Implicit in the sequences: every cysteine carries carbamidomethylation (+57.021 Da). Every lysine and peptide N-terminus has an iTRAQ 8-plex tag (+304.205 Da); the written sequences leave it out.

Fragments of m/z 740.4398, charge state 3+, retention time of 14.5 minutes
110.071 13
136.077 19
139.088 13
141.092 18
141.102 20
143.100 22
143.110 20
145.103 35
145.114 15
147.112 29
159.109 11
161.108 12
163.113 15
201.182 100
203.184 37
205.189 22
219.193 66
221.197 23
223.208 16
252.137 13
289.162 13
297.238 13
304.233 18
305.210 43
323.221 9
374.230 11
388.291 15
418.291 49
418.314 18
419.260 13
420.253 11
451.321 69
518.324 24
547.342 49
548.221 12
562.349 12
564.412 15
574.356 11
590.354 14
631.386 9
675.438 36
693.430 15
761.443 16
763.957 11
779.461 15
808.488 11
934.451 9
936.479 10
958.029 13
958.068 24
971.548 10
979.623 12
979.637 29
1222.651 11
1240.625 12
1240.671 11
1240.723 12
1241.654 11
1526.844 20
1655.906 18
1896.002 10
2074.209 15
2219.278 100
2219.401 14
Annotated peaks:
451.321  y1+ +K
564.412  y2+ +I
971.548  y5+ +YDE
1240.671  y8+ +PAT
418.291  b1+ +L
547.342  b2+ +E
979.637  b3+ +K
1526.844  b8+
1655.906  b9+ +E
675.438  y3-H2O+
1222.651  y8-H2O+
136.077  imm. Y
305.210  intact tag
Candidates: {"LEKPATYDEIK": "99%"}
Modified residues: only the fixed ones
Formula: C80[13C]21H167N22[15N]3O29
Calculated monoisotopic mass: 2218.2977 Da
Matched intensity: 27%

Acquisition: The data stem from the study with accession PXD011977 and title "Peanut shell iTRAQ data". Taxonomy: Arachis hypogaea. Experimental condition: run type: fraction series; material: shell; extract: high-pH reversed-phase peptide fraction; itraq channels: mixed treatment conditions. The peptides come from proteins digested with trypsin. The mass spectrometer was TripleTOF 5600.